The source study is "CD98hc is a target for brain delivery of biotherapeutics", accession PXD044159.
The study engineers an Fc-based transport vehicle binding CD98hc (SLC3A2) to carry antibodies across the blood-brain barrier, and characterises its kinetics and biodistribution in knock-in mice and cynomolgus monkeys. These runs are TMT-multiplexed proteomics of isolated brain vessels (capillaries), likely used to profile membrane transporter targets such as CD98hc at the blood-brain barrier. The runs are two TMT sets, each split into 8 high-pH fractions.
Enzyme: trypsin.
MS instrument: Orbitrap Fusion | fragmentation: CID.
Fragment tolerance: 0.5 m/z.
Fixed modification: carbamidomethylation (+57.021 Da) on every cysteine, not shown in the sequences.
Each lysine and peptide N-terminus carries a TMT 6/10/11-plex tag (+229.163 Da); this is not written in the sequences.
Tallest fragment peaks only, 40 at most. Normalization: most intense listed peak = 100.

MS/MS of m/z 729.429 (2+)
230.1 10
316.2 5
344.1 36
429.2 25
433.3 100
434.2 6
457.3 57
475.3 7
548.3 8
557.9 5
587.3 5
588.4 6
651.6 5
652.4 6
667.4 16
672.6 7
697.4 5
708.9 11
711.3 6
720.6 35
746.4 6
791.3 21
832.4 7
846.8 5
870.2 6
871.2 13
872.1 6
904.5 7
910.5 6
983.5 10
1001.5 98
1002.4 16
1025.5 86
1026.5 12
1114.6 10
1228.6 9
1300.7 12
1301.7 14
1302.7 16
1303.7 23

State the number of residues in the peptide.
Residues: 9.

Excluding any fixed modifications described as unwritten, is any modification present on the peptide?
Nope.

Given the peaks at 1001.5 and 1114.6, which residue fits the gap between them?
That is a gap of 113.1, so it matches leucine or isoleucine (L/I) (residue mass 113.1).

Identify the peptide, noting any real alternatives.
NLPLGWDGK [secure]

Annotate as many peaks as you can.
y2 (433.3) | y7 (1001.5) | b7 (1025.5) | b2 (457.3) | b1 (344.1) | precursor-H2O++ (720.6) | a2 (429.2) | y5 (791.3) | b4 (667.4) | y7 isotope (1002.4) | b7 isotope (1026.5) | y7-H2O (983.5) | y8 (1114.6) | y3 (548.3) | y6 (904.5) | y2 isotope (434.2) | b6 (910.5) | y8++ (557.9) | a1 (316.2)